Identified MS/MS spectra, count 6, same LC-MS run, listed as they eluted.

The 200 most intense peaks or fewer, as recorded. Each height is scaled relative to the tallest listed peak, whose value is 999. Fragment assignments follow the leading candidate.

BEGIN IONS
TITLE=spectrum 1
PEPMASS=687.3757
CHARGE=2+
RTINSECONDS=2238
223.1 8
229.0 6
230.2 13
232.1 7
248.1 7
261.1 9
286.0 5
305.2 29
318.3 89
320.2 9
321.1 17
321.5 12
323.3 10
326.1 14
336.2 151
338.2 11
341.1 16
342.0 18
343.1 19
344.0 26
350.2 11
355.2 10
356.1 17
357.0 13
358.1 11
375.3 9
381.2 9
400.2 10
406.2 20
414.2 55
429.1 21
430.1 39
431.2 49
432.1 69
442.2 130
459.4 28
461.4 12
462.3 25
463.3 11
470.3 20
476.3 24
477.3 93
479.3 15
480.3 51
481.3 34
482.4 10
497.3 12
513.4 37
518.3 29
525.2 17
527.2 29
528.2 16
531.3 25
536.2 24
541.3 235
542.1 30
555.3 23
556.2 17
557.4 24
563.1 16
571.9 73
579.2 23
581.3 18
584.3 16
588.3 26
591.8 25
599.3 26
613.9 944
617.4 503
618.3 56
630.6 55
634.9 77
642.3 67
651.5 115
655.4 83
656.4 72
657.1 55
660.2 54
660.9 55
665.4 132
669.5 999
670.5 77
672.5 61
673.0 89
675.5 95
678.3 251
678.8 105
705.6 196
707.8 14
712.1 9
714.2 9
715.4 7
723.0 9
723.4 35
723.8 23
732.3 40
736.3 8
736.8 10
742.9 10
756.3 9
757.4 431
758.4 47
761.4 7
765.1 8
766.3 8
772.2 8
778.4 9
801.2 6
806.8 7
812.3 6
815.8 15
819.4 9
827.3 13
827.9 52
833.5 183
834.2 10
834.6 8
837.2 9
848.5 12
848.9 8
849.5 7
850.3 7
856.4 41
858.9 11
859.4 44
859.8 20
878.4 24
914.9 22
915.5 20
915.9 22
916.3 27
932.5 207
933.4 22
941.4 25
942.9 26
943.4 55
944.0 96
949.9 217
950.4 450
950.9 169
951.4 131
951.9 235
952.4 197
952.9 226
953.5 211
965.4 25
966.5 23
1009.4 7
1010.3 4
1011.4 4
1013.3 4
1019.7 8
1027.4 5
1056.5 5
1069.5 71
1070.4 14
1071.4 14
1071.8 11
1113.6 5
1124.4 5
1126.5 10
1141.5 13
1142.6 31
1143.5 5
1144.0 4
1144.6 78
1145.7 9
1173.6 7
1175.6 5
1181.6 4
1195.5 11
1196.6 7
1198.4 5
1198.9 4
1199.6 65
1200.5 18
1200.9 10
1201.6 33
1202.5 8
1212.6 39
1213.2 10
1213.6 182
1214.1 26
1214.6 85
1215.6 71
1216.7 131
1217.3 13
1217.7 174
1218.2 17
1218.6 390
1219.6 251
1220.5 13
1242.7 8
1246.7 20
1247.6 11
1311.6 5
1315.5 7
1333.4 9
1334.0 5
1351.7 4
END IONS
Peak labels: 414.2 a1, 442.2 b1, 513.4 a2, 518.3 y5, 541.3 b2, 599.3 y6-H2O, 617.4 y6, 618.3 y6 M+1, 642.3 b3, 678.3 p-H2O^2+, 732.3 y7, 757.4 b4, 758.4 b4 M+1, 833.5 y8, 856.4 b5, 915.5 y9-NH3, 932.5 y9, 933.4 y9 M+1, 1142.6 b8, 1143.5 b8 M+1, 1199.6 b9, 1200.5 b9 M+1
ID: (+304.21)-HVTDVTNAGR [secure, 99%]

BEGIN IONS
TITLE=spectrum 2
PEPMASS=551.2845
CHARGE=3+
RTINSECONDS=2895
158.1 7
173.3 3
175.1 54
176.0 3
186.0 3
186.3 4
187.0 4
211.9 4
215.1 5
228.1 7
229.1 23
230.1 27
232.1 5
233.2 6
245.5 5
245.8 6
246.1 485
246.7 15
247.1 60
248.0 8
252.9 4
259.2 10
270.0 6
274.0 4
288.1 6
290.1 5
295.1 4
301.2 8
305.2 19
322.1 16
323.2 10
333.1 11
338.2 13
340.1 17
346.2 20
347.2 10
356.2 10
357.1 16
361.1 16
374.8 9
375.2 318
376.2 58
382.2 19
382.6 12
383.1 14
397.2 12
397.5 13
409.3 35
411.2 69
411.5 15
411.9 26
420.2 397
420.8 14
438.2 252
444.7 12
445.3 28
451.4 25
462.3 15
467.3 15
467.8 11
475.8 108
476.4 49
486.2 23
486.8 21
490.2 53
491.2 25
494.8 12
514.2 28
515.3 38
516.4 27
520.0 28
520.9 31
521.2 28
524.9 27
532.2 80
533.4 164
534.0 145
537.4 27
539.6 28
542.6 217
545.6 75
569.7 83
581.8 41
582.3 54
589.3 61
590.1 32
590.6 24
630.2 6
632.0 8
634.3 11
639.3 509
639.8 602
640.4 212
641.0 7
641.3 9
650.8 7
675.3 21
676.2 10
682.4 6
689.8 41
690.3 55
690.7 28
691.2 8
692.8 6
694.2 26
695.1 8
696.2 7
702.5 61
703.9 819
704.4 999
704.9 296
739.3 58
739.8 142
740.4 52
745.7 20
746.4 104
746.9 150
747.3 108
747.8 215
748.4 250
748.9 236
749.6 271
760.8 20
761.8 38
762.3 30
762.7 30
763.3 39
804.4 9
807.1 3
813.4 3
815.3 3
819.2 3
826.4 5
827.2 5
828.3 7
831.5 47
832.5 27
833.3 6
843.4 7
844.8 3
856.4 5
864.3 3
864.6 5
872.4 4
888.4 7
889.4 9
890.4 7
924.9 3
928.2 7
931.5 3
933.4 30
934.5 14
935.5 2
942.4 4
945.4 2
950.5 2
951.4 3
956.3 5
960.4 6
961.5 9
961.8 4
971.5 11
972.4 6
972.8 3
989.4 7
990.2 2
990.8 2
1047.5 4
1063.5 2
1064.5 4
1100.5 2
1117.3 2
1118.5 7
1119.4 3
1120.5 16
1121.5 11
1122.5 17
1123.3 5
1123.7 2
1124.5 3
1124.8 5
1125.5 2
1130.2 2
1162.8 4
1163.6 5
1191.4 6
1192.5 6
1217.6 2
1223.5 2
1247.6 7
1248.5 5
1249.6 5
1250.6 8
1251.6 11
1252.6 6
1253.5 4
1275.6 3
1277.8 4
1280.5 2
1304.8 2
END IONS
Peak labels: 175.1 y1, 229.1 y2-NH3, 246.1 y2, 375.2 y3, 376.2 y3 M+1, 411.2 b4^2+, 475.8 b5^2+, 490.2 y4, 515.3 b2-NH3, 532.2 b2 or b6^2+, 581.8 b7^2+, 589.3 y5, 639.8 b8^2+, 675.3 b3-NH3, 676.2 b3-NH3 M+1, 702.5 y6, 703.9 b9^2+, 739.8 b10^2+, 831.5 y7, 832.5 y7 M+1
ID: (+304.21)-RAC(+57.02)EELVDEAR [secure, 99%]

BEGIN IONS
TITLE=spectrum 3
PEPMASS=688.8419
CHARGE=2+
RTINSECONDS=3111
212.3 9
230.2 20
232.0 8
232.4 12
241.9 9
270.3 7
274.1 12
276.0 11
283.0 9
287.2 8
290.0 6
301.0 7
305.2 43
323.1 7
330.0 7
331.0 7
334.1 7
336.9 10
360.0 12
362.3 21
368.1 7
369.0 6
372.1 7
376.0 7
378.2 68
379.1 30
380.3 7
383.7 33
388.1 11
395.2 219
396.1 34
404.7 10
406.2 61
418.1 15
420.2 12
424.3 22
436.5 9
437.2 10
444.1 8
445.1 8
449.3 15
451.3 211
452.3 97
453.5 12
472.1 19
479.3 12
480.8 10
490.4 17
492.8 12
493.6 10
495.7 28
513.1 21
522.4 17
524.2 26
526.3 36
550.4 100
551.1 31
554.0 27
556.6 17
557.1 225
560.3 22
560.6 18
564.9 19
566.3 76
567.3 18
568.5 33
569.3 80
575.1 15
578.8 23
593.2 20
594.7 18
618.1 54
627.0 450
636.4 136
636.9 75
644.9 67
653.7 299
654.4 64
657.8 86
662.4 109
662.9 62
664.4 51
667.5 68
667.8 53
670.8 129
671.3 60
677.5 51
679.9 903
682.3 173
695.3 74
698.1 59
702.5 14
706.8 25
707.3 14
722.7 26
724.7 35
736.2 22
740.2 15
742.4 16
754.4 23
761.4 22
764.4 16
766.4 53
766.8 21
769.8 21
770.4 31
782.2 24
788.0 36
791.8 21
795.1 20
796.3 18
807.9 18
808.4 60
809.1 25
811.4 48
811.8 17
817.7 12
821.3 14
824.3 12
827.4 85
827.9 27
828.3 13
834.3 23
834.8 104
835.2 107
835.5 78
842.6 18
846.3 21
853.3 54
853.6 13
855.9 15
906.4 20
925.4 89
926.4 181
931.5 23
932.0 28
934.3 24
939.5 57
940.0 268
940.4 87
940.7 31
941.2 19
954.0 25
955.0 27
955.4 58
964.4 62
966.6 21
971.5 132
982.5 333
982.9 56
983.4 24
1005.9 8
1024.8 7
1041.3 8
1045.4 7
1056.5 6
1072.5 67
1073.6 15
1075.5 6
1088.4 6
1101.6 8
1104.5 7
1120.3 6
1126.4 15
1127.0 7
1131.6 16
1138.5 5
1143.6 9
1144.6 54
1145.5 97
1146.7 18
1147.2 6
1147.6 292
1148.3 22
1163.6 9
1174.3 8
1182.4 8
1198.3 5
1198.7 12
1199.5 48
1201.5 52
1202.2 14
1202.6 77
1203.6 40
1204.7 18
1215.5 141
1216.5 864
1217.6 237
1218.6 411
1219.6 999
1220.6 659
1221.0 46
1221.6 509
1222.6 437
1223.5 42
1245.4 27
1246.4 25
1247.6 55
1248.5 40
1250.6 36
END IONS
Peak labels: 378.2 y3-NH3, 395.2 y3, 396.1 y3 M+1, 424.3 a1, 524.2 y4, 566.3 b2, 567.3 b2 M+1, 664.4 y6-H2O, 667.5 a3, 677.5 b3-H2O, 679.9 p-H2O^2+, 682.3 y6, 695.3 b3, 766.4 b4, 811.4 y7, 853.3 b5, 925.4 y8, 964.4 b6-H2O, 982.5 b6, 1145.5 b7, 1146.7 b7 M+1, 1202.6 b8, 1203.6 b8 M+1
ID: (+304.21)-FNEASEYGR [secure, 99%]

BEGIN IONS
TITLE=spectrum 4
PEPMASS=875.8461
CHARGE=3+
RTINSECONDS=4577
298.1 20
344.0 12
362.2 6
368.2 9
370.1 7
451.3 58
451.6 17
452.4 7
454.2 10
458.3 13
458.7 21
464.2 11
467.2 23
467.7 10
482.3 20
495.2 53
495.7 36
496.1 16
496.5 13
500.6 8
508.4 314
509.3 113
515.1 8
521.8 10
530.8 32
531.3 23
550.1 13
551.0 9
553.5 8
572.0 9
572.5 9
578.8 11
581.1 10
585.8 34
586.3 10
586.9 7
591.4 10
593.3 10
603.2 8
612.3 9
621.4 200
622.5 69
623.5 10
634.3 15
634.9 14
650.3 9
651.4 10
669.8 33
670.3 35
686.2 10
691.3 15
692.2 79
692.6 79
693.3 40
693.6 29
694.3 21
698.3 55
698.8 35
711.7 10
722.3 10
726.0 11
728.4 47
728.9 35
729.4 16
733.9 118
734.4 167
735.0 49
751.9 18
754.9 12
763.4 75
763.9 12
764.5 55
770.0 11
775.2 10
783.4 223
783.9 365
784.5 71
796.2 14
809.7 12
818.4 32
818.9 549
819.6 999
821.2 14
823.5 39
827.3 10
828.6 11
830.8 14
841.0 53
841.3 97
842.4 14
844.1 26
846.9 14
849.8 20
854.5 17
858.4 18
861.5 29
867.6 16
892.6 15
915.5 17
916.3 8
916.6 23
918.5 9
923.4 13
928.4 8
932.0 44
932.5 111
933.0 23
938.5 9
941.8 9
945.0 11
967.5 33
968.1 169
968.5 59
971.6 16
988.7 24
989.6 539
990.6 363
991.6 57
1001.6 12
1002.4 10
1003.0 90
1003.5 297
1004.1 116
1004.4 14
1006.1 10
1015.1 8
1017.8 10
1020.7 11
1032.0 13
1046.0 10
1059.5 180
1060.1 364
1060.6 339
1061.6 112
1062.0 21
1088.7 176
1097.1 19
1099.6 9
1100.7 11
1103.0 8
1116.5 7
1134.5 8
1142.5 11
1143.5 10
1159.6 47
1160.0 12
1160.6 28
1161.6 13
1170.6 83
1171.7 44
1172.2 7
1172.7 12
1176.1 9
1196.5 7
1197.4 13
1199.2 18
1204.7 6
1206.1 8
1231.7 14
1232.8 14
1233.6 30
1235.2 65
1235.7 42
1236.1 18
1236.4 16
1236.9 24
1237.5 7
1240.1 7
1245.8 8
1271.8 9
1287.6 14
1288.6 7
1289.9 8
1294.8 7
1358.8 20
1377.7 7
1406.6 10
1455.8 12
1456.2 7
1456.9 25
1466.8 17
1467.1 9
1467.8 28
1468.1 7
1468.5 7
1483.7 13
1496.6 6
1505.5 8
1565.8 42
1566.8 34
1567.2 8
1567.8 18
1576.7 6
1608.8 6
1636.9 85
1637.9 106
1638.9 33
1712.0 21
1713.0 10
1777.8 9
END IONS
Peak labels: 451.3 y1, 508.4 y2, 509.3 y2 M+1, 585.8 b8^2+, 621.4 y3, 622.5 y3 M+1, 669.8 b10^2+, 692.6 y4, 728.4 y13^2+, 733.9 b12^2+, 763.4 y5, 783.9 b13^2+, 818.9 b14^2+, 932.0 b16^2+, 967.5 b17^2+, 989.6 y7, 990.6 y7 M+1, 1003.5 b18^2+, 1060.1 b19^2+, 1060.6 y8, 1061.6 y8 M+1, 1159.6 y9, 1170.6 b8, 1171.7 b8 M+1, 1565.8 b13, 1566.8 b13 M+1, 1636.9 b14, 1637.9 b14 M+1
ID: (+304.21)-ERPLDLAAPAGAVAPEAALGK(+304.21) [secure, 99%]

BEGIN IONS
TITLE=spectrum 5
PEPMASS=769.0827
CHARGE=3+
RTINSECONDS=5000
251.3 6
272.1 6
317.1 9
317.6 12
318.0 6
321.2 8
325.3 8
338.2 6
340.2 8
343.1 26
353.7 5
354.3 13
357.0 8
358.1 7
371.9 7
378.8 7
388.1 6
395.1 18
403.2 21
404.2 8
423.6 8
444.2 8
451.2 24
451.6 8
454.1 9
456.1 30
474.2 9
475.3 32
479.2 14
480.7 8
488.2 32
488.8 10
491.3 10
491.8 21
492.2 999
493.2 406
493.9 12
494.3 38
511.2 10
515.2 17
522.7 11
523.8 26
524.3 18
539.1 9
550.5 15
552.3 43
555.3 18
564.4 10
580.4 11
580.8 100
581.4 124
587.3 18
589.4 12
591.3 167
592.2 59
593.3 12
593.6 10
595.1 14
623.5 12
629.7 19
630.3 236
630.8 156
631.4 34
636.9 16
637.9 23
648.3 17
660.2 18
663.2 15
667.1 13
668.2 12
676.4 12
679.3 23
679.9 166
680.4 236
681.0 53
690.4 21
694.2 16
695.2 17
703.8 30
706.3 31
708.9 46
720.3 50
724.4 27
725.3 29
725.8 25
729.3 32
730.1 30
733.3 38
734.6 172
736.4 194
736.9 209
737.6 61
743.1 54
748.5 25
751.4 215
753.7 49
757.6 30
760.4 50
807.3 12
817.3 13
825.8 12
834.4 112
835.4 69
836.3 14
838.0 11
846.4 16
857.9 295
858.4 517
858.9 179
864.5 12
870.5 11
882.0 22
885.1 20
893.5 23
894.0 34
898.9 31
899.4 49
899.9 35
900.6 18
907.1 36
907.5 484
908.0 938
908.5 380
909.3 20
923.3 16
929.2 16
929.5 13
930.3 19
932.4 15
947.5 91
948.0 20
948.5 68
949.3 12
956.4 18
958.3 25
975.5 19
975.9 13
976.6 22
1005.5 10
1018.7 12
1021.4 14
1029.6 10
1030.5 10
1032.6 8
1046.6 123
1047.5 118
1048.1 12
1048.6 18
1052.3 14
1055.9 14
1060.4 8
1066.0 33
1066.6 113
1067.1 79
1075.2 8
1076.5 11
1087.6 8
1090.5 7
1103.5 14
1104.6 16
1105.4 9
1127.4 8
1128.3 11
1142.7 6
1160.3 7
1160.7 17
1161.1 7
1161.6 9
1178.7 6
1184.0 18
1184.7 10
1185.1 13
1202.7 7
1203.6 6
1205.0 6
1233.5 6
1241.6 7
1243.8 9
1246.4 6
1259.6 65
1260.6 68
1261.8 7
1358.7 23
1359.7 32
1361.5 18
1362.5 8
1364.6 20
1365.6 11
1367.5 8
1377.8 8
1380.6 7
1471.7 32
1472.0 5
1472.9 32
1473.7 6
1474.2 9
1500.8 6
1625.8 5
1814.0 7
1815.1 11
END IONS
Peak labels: 492.2 y4, 493.2 y4 M+1, 580.8 b9^2+, 591.3 y5, 592.2 y5 M+1, 630.3 y12^2+ or b10^2+, 680.4 b11^2+, 720.3 y6, 733.3 b4, 736.4 b12^2+, 834.4 y7, 835.4 y7 M+1, 858.4 b14^2+, 908.0 b15^2+, 947.5 y8, 1046.6 y9 or b7, 1066.0 b18^2+, 1358.7 b11, 1471.7 b12
ID: (+304.21)-AVEELEAGGVVINEVPGYR [secure, 99%]

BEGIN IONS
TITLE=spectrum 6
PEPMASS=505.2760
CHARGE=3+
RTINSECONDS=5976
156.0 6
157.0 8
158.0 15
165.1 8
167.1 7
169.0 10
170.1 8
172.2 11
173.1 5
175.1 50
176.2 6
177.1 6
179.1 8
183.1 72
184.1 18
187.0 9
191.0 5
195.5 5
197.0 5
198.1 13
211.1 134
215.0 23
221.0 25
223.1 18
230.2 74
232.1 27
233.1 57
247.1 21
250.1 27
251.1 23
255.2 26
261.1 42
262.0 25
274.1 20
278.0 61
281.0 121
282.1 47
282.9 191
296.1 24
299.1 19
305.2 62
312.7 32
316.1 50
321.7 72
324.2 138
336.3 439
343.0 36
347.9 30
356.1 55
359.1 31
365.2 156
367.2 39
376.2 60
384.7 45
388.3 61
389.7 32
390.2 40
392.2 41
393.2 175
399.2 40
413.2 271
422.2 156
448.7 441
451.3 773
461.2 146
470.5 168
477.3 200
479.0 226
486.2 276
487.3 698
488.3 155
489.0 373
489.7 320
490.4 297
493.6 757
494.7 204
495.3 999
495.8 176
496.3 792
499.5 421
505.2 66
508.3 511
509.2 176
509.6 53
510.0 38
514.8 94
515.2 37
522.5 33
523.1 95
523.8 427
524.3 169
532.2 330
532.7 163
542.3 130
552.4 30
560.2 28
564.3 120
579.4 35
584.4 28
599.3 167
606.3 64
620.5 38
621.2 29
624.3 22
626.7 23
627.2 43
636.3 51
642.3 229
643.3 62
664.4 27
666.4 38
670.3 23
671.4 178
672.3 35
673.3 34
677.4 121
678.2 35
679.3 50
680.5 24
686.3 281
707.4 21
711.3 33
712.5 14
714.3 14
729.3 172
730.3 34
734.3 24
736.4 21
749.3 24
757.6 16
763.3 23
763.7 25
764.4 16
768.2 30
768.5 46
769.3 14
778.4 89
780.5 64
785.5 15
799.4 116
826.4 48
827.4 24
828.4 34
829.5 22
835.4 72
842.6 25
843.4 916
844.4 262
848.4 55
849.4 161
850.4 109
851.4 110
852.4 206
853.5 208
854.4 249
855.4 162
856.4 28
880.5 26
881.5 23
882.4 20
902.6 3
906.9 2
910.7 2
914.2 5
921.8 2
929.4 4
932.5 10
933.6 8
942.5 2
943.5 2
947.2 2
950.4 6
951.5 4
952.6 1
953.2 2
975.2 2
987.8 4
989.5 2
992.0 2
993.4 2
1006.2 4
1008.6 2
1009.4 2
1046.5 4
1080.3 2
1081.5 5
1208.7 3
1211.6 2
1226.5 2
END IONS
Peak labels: 336.3 y3^2+, 365.2 b4^2+, 392.2 b1, 393.2 y4^2+, 413.2 b5-H2O^2+, 422.2 b5^2+, 451.3 y1, 461.2 b2-H2O, 490.4 y2-H2O, 499.5 p-H2O^3+, 508.3 y2, 509.2 y2 M+1, 532.2 b7^2+, 624.3 b3-H2O, 642.3 b3, 643.3 b3 M+1, 671.4 y3, 672.3 y3 M+1, 729.3 b4, 730.3 b4 M+1, 843.4 b5, 844.4 b5 M+1, 854.4 y5-H2O, 855.4 y5-H2O M+1
ID: (+304.21)-SSYSNYGK(+304.21) [secure, 99%]

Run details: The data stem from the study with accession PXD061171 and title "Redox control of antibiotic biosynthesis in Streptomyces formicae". The biological material was derived from Streptomyces formicae. Biomass from SFM agar (5 days, cellophane) lysed in SDS, chloroform/methanol precipitation, trypsin digestion in SDC, TMT16plex labelling, pooled, high-pH reversed-phase fractionation, LC-MS/MS on Orbitrap Eclipse. Sample details: material: whole-cell biomass; medium: SFM agar; time: 5 days growth. Proteolysis was carried out with trypsin. Data were collected with CID fragmentation on Orbitrap Eclipse. Fragments were measured at unit resolution, so match them within 0.5 m/z.